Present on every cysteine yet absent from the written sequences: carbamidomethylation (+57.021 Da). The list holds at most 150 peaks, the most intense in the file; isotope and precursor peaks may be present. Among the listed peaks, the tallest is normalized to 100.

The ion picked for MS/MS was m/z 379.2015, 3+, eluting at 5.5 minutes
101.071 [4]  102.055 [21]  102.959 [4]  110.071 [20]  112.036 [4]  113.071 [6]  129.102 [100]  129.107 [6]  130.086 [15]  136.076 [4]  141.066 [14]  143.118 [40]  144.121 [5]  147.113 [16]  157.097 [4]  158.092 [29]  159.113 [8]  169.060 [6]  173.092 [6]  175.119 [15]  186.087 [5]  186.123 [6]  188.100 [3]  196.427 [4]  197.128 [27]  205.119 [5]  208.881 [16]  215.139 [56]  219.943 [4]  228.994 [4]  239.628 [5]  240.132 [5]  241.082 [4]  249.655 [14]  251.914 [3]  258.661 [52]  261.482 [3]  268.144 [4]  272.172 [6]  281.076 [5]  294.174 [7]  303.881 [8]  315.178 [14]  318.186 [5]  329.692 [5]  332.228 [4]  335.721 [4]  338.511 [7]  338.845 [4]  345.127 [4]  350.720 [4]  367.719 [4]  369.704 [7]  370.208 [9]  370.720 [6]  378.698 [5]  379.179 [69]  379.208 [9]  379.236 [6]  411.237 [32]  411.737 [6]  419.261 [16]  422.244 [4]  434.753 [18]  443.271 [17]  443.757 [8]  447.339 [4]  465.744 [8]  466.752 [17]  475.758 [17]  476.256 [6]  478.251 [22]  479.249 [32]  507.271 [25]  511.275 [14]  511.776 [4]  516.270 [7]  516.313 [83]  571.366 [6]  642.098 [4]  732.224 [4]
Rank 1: NAESVKGM[+15.9949]RK
Conf.: near certain
Mods: oxidation on M8 | Theoretical neutral mass: 1134.5815 Da | Precursor mass error: +1.0 ppm | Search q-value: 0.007 | Neutral mass: 1134.583 Da | Residues whose order the peaks leave open: G7-R9
Fragment annotation: 102.055 [E immonium]; 129.102 [y1-H2O]; 130.086 [y1-NH3]; 147.113 [y1]; 158.092 [a2]; 169.060 [b2-NH3]; 186.087 [b2]; 318.186 [y5++]; 335.721 [y6-CH4SO++]; 367.719 [y6++]; 379.236 [y7-CH4SO++]; 411.237 [y7++]; 411.737 [y7++ iso1]; 443.271 [y4-CH4SO]; 443.757 [y8-CH4SO++]; 466.752 [y8-H2O++]; 475.758 [y8++]; 476.256 [y8++ iso1]; 507.271 [y4]; 511.275 [y9++]; 511.776 [y9++ iso1]; 571.366 [y5-CH4SO]

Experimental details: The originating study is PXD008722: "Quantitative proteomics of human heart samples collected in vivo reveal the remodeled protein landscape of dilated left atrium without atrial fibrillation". Organism: Homo sapiens. Conditions of this sample: material: right atrium biopsy; clinical group: mitral valve regurgitation; fraction: 1. Protease for the digest: trypsin. The mass spectrometer used was Q Exactive, with HCD as the fragmentation method.